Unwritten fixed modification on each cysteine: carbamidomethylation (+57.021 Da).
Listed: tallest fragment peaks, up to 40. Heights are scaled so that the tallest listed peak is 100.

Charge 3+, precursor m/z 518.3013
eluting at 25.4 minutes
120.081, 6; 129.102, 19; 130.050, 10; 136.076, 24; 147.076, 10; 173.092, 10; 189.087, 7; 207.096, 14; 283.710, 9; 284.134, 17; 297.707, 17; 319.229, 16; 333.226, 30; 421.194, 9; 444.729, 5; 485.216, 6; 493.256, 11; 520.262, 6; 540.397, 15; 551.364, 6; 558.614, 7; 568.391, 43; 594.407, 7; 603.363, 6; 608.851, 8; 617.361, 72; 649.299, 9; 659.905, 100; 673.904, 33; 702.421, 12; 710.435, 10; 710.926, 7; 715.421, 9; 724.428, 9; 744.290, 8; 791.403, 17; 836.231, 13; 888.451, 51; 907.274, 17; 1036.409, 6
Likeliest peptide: KRIVAPPGGRSNITS
Estimated probability: 90%
Calculated mass: 1551.8845 Da
Matched intensity: 49%
Bonds covered: 6 of 14
Precursor neutral mass: 1551.882 Da
Termini: one end was not made by the enzyme
Fragment assignments:
ion	m/z
y_2	207.10
y_8	791.40
y_9	888.45
y_9++	444.73
y_10++	493.26
b_5	568.39
b_6++	333.23
b_12++	617.36
b_13++	673.90
b_14++	724.43
y_2-H2O	189.09
y_11-NH3++	520.26
b_5-NH3	551.36
b_12-NH3++	608.85
b_14-H2O++	715.42
a_5	540.40

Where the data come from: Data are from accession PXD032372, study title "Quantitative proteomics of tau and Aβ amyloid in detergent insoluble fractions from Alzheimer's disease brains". This one is from Homo sapiens. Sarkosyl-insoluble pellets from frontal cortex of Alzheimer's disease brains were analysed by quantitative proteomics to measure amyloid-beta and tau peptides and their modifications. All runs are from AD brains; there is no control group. Recorded for this sample: material: frontal cortex; clinical group: Alzheimer's disease. Proteins were cut into peptides with Lys-N. Instrument = Orbitrap Eclipse; fragmentation = HCD.